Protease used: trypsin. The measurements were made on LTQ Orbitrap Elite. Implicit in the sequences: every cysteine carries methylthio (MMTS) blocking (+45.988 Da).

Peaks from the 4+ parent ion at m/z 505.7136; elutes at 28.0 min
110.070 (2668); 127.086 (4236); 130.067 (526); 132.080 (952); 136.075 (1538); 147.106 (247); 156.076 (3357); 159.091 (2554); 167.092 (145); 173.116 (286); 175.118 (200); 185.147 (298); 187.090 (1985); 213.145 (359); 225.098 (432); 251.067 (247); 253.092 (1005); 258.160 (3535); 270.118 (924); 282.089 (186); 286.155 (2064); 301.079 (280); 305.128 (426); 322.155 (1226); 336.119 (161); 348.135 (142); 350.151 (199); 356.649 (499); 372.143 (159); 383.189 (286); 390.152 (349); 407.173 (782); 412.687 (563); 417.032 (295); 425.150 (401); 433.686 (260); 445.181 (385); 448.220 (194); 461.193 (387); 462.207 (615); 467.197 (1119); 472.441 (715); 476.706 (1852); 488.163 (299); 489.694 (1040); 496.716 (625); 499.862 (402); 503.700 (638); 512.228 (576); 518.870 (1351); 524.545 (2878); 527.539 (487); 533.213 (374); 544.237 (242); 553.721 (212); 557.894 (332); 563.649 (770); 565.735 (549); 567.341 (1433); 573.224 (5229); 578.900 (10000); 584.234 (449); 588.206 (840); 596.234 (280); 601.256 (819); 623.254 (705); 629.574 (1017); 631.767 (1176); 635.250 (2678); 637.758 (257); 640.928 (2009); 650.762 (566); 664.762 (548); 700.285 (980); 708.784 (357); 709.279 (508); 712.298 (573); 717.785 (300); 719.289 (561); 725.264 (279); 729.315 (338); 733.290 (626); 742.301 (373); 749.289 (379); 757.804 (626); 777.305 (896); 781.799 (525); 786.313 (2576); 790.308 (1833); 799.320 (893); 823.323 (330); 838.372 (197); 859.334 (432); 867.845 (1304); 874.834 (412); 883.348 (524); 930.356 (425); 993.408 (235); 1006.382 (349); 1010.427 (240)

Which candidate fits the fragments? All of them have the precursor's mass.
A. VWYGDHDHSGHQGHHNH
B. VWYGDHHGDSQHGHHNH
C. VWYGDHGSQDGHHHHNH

A
Matched fragment ions of the b and y series: 20 for A, 18 for B and 15 for C.

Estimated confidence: confident
Matched peaks: 110.070 H immonium, 136.075 Y immonium, 156.076 y1, 159.091 W immonium, 225.098 int. HS, 253.092 y2-NH3, 258.160 a2, 270.118 y2, 286.155 b2, 322.155 int. WY-CO, 336.119 int. YGD, 350.151 int. WY, 356.649 y6-NH3²⁺, 390.152 y3-NH3, 407.173 y3, 433.686 y7²⁺, 462.207 y8²⁺, 467.197 y12³⁺, 496.716 y9-H2O²⁺, 524.545 y14³⁺, 544.237 y4, 565.735 y10-NH3²⁺, 578.900 y15³⁺, 584.234 b15³⁺, 601.256 y5, 623.254 y11-NH3²⁺, 631.767 y11²⁺, 640.928 y16³⁺, 700.285 y12²⁺, 712.298 y6-NH3, 729.315 y6, 749.289 y13-NH3²⁺, 757.804 y13²⁺, 777.305 y14-H2O²⁺, 786.313 y14²⁺, 859.334 y15-NH3²⁺, 867.845 y15²⁺, 993.408 y9-NH3, 1010.427 b8